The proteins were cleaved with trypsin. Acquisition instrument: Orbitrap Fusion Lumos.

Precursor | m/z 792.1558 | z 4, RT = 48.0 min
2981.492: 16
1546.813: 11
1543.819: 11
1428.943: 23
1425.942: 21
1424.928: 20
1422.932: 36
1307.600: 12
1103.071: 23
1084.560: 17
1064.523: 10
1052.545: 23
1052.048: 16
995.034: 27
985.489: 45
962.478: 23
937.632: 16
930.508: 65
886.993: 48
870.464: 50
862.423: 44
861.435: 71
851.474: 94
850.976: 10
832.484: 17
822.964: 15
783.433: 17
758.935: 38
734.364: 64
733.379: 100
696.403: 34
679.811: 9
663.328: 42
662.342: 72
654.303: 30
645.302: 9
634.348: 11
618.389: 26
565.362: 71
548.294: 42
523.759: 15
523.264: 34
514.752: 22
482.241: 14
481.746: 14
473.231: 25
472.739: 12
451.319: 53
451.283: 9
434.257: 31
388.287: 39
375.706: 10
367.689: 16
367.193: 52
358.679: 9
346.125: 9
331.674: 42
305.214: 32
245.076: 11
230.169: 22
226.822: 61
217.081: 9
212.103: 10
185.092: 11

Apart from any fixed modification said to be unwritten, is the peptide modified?
Yes, namely a TMTpro tag on the N-terminus, a TMTpro tag on K14 and a TMTpro tag on K21.

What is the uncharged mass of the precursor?
In daltons, 3164.594, from (m/z − 1.00728) × 4.

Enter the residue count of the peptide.
21 residues.

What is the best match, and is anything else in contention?
(+304.21)-ENNAQTTNESAGQK(+304.21)VDSSMNK(+304.21)
ID confidence: 0.90

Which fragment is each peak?
| m/z | ion |
|---|---|
| 217.08 | internal ES |
| 305.21 | whole tag |
| 434.26 | b1 |
| 451.32 | y1 |
| 548.29 | b2 |
| 565.36 | y2 |
| 618.39 | internal GQK(+304.21) |
| 634.35 | a3 |
| 662.34 | b3 |
| 696.40 | y3 |
| 733.38 | b4 |
| 758.94 | y8++ |
| 783.43 | y4 |
| 822.96 | y9++ |
| 851.47 | y10++ |
| 861.44 | b5 |
| 870.46 | y5 |
| 886.99 | y11++ |
| 930.51 | y12++ |
| 962.48 | b6 |
| 985.49 | y6 |
| 995.03 | y13++ |
| 1052.05 | y14++ |
| 1052.55 | y14++ 13C |
| 1084.56 | y7 |

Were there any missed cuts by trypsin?
1 in total, after K14.

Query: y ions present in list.
y1, y2, y3, y4, y5, y6, y7, y8, y9, y10, y11, y12, y13 and y14.

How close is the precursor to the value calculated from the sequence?
Theoretical m/z = 792.1620, thus error = -7.8 ppm.